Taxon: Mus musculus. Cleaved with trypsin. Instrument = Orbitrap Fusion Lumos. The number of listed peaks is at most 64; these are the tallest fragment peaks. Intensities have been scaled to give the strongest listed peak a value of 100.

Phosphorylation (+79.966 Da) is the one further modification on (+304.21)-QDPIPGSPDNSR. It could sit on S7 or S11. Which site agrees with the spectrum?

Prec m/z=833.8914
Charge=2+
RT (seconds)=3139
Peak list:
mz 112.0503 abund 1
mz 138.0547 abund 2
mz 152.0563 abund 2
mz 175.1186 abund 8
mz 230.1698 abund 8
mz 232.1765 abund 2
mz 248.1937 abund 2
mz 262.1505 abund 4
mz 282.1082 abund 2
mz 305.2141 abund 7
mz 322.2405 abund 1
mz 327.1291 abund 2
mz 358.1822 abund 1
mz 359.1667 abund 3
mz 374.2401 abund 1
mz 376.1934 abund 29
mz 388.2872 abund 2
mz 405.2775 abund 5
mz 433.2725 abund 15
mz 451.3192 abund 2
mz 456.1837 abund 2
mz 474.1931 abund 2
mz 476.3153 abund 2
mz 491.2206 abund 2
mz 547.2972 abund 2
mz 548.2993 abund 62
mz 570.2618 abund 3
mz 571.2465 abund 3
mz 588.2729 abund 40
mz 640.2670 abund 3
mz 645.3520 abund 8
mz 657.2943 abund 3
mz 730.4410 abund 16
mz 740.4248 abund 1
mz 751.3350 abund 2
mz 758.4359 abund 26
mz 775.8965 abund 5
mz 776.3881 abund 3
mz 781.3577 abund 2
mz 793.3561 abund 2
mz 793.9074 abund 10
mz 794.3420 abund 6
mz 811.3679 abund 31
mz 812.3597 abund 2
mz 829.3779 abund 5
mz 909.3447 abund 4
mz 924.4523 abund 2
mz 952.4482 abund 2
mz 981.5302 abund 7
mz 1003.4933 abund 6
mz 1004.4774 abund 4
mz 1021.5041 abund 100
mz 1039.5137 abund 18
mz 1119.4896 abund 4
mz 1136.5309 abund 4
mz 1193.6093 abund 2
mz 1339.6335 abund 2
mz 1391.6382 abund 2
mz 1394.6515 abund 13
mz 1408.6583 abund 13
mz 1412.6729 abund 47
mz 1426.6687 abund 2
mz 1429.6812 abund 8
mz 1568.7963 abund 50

The modification is on S7: (+304.21)-QDPIPGS(+79.97)PDNSR. y2 at 262.1505, y3 at 376.1934 and y5 at 588.2729 will fit S7 but will not fit S11.

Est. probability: 99%
Assignments: 175.1186 = y1; 262.1505 = y2; 305.2141 = tag ion; 327.1291 = PDN internal; 358.1822 = y3-18; 359.1667 = y3-17; 376.1934 = y3; 405.2775 = a1; 433.2725 = b1; 474.1931 = y4-17; 491.2206 = y4; 548.2993 = b2; 570.2618 = y5-18; 571.2465 = y5-17; 588.2729 = y5; 645.3520 = b3; 657.2943 = y6-98; 730.4410 = a4; 740.4248 = b4-18; 758.4359 = b4; 811.3679 = y8-98; 909.3447 = y8; 924.4523 = y9-98; 981.5302 = b7-98; 1021.5041 = y10-98; 1119.4896 = y10; 1136.5309 = y11-98; 1193.6093 = b9-98